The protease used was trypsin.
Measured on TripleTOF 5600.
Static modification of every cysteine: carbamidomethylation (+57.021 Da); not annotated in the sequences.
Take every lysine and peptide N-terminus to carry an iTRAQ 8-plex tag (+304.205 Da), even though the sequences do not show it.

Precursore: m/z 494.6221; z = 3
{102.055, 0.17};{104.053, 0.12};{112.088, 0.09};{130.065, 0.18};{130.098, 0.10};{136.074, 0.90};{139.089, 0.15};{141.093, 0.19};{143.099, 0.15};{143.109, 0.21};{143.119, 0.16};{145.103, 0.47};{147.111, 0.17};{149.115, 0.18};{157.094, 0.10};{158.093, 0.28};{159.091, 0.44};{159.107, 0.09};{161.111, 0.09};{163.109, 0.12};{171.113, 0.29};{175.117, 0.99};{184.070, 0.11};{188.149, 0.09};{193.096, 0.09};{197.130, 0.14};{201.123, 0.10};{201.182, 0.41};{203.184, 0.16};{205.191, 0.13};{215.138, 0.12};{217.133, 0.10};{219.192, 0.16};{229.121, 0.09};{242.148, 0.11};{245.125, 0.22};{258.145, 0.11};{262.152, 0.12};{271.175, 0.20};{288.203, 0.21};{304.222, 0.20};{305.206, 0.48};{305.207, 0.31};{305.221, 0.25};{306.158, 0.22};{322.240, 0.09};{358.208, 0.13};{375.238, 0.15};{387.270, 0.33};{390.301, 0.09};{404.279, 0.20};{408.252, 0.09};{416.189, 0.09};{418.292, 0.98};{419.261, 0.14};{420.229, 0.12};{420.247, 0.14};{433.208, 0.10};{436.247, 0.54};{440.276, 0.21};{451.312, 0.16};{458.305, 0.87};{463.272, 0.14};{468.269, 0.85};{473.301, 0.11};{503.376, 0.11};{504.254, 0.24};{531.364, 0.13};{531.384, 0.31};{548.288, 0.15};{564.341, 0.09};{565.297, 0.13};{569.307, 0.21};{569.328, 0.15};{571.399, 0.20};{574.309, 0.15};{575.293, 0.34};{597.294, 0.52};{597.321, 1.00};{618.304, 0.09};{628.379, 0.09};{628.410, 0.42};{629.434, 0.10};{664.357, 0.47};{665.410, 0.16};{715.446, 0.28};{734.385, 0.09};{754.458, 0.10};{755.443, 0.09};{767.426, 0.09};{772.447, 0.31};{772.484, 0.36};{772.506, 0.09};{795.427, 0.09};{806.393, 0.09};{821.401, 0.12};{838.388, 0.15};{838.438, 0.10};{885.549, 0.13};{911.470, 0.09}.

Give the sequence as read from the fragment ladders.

The neutral mass calculated from the precursor m/z 494.6221 and charge 3+ is 1480.844 Da.

The y ions, taken from the C-terminus, build up from water plus a proton (19.018):
y1 175.117: +156.099 = R
y2 288.203: +113.086 = L/I
y3 387.270: +99.067 = V
y4 458.305: +71.035 = A
y5 571.399: +113.094 = L/I
y6 628.410: +57.011 = G
y7 715.446: +87.036 = S
y9 885.549: +170.103 = possibly A + V, or G + L/I
From the last y ion to the intact peptide (MH+): 596.30 = possibly E + Y, after taking off the terminal +304.21

From a start of one proton (1.007), the b ions read from the N-terminal end:
b1 468.269: +467.262 = Y with the terminal +304.21
b2 597.321: +129.052 = E
b4 767.426: +170.105 = possibly A + V, or G + L/I
b6 911.470: +144.044 = possibly G + S

So far the sequence reads YE[170.105]SGLAVLR, with masses in place of the unread parts. Read L as L or I.

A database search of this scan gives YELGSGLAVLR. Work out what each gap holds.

- LG: calculated 170.106, observed 170.105
Its calculated mass is 1480.856 Da, and the precursor gives 1480.844.

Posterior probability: 99%
Peak identities: 175.12 (y1), 288.20 (y2), 387.27 (y3), 458.31 (y4), 571.40 (y5), 628.41 (y6), 715.45 (y7), 885.55 (y9), 468.27 (b1), 597.32 (b2), 767.43 (b4), 911.47 (b6), 158.09 (y1-NH3), 271.18 (y2-NH3), 754.46 (y8-H2O), 755.44 (y8-NH3), 440.28 (a1), 569.33 (a2), 242.15 (GLA internal), 258.15 (LGS internal), 102.06 (imm. E), 112.09 (imm. R-NH3), 136.07 (imm. Y)